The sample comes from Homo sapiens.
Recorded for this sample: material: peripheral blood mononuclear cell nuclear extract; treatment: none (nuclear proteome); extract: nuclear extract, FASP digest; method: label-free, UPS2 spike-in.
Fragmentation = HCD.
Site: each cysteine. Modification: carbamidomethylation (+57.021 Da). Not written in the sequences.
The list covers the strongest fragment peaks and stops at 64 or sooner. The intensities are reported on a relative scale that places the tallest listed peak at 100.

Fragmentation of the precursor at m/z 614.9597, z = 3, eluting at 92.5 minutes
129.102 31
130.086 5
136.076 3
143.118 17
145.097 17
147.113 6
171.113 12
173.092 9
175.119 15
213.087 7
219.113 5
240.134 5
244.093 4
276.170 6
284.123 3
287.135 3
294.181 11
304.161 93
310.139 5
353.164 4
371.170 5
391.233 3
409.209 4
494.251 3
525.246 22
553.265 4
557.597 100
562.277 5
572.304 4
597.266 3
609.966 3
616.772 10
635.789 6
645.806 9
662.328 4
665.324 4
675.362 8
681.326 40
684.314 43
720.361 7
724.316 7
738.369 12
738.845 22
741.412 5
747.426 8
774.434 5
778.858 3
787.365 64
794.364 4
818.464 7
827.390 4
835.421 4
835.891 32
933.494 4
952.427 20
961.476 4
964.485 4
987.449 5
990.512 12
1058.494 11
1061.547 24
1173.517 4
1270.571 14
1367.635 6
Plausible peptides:
1. TAPPDAPNREEVFDER (prob. 0.99)
Formula: C78H119N23O29
Monoisotopic mass: 1841.8544 Da
Share of listed intensity explained: 55%
Bond coverage: 9 of 15
Protein: Vinculin (VCL, P18206)
Position in protein: 614-629
Neutral mass: 1841.857 Da
Peak annotations: y1 at 175.12, y2 at 304.16, y5 at 665.32, y6 at 794.36, y10++ at 645.81, y11++ at 681.33, y12++ at 738.85, y13++ at 787.37, y13+++ at 525.25, y14++ at 835.89, y14+++ at 557.60, b2 at 173.09, b6 at 553.27, y2-NH3 at 287.14, y13-NH3++ at 778.86, a2 at 145.10, int(PD) at 213.09, int(PDA) at 284.12, int(PPD) at 310.14